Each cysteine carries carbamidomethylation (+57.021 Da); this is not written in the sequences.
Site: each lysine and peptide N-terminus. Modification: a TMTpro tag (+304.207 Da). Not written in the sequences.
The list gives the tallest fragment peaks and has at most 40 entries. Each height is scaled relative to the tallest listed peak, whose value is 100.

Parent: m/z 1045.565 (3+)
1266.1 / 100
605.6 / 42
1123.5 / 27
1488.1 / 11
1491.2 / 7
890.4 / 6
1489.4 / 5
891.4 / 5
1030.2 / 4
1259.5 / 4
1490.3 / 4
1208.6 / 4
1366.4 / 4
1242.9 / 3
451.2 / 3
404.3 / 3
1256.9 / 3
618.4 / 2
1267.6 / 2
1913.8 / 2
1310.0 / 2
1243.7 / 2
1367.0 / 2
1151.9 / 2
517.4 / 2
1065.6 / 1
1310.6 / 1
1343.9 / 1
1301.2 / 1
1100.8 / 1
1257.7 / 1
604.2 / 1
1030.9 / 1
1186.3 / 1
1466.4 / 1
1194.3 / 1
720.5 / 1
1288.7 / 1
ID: VLTPTQVMNRPS[Formyl]SISWDGLDPGK [long shot, 10%]; else VLTPTQVMNRPSSIS[Formyl]WDGLDPGK [long shot, 10%]; else VLTPTQVMNRPSS[Formyl]ISWDGLDPGK [long shot, 10%]
Fragment matches (best match):
mz,ion
451.2,y1 +K
605.6,y3 +PG
890.4,y6 +GLD
1259.5,y20 2+
1310.0,y21 2+ +T
1366.4,y22 2+ +L
404.3,b1 +V
517.4,b2 +L
618.4,b3 +T
1288.7,b9
1123.5,b17 2+
1266.1,b20 2+ +GLD
1256.9,b20-H2O 2+

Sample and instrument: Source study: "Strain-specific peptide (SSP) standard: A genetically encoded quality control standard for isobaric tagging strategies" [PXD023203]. The biological material was derived from Mus musculus. A TMTpro 16-plex reference sample built from liver proteomes of eight genetically divergent mouse strains serves as a standard to measure reporter-ion interference, using peptides carrying strain-specific missense variants. The same mixed standard was injected in triplicate with three acquisition methods (high-resolution MS2, SPS-MS3, real-time-search MS3), each with and without FAIMS ion mobility. Mouse liver proteins digested with trypsin, peptides labelled with TMTpro 16-plex, pooled 1:1 across channels, C18 SPE; Orbitrap Eclipse LC-MS with hrMS2, SPS-MS3 or RTS-MS3 acquisition, with or without FAIMS. Recorded for this sample: material: liver; mixed channels: liver from 8 mouse strains (129S1/SvImJ, A/J, C57BL/6J, CAST/EiJ, NOD/ShiLtJ, NZO/HlLtJ, PWK/PhJ, WSB/EiJ). The sample was digested using trypsin. Acquisition: CID on Orbitrap Eclipse. Fragment masses are of low resolution, good to about 0.5 m/z.